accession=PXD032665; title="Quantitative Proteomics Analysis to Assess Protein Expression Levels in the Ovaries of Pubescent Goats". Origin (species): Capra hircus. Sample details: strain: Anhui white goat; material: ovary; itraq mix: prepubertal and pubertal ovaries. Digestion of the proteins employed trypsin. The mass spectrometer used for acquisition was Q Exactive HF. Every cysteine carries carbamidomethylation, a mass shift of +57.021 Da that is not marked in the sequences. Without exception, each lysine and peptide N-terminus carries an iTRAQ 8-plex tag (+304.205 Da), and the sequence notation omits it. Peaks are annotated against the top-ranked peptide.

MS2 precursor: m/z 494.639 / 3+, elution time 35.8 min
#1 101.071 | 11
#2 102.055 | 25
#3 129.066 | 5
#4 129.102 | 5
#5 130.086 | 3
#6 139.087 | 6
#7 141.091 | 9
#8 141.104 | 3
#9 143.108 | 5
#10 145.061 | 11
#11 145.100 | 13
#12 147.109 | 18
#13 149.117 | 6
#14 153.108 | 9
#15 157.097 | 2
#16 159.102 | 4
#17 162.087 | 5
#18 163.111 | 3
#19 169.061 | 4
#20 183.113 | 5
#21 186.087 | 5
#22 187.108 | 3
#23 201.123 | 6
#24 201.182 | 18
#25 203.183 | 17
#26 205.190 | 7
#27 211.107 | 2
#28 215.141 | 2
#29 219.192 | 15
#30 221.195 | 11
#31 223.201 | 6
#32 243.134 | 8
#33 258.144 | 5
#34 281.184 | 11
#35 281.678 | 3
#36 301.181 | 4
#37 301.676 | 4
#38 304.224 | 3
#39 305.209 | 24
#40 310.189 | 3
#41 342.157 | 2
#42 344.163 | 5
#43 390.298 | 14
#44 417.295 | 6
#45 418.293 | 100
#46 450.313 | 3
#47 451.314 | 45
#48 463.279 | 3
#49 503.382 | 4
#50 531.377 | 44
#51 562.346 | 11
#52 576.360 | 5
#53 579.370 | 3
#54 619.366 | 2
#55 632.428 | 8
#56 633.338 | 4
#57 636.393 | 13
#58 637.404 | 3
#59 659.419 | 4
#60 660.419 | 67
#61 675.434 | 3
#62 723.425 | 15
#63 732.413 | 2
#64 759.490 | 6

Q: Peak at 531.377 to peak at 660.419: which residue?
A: A residue mass of 129.043, that of glutamate (E), matches the observed gap of 129.042.

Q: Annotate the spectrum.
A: 418.293 b1; 660.419 b3; 451.314 y1; 531.377 b2; 102.055 imm(E); 305.209 tag ion; 723.425 y4; 390.298 a1; 636.393 y3; 145.061 internal SG; 101.071 imm(Q); 562.346 y2-NH3; 243.134 internal IE; 632.428 a3; 759.490 b4; 186.087 internal GQ; 503.382 a2; 579.370 y2; 187.108 internal VS; 310.189 y3-NH3²⁺; 281.678 y2-NH3²⁺; 619.366 y3-NH3

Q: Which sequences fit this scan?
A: IIEVSGQK
Match probability: 0.99

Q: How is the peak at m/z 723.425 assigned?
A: The annotation at m/z 723.425 is y4, which stands for the last 4 residues (SGQK), charge 1+.

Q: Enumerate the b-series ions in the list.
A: b1, b2, b3 and b4.

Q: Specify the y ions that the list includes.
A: y1, y2, y3 and y4.